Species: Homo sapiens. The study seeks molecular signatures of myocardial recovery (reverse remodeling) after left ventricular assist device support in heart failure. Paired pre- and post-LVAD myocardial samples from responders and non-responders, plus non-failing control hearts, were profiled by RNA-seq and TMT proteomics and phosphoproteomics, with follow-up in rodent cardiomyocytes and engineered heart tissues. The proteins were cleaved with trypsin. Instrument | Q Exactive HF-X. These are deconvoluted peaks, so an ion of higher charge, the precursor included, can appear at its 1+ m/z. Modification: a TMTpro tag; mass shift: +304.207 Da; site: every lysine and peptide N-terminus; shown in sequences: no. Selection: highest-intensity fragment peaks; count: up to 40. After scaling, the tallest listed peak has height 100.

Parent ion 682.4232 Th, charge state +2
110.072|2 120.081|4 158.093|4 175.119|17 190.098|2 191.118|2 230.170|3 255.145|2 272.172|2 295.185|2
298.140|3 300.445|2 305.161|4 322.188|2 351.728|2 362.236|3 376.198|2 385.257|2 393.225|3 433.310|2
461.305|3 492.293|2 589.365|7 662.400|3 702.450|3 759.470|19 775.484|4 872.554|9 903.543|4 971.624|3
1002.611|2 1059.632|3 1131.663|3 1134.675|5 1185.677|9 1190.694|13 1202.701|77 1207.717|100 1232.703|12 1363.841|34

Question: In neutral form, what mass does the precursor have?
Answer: 1362.832 Da, obtained as 2 × (m/z − 1.00728).

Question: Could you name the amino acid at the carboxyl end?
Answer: Arginine, i.e. R.

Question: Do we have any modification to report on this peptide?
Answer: No, there is none to report.

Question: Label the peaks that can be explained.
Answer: 175.119 is y1 +R | 322.188 is y2 +F | 393.225 is y3 +A | 492.293 is y4 +V | 662.400 is y6 +GL | 775.484 is y7 +L | 903.543 is y8 +Q | 1002.611 is y9 +V | 362.236 is b1 +G | 461.305 is b2 +V | 589.365 is b3 +Q | 702.450 is b4 +L | 759.470 is b5 +G | 872.554 is b6 +L | 971.624 is b7 +V | 158.093 is y1-NH3 | 305.161 is y2-NH3 | 376.198 is y3-NH3 | 433.310 is a2 | 1363.841 is p | 120.081 is immonium F

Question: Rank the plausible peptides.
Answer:
1) GVQLGLVAFR (confident, 99%)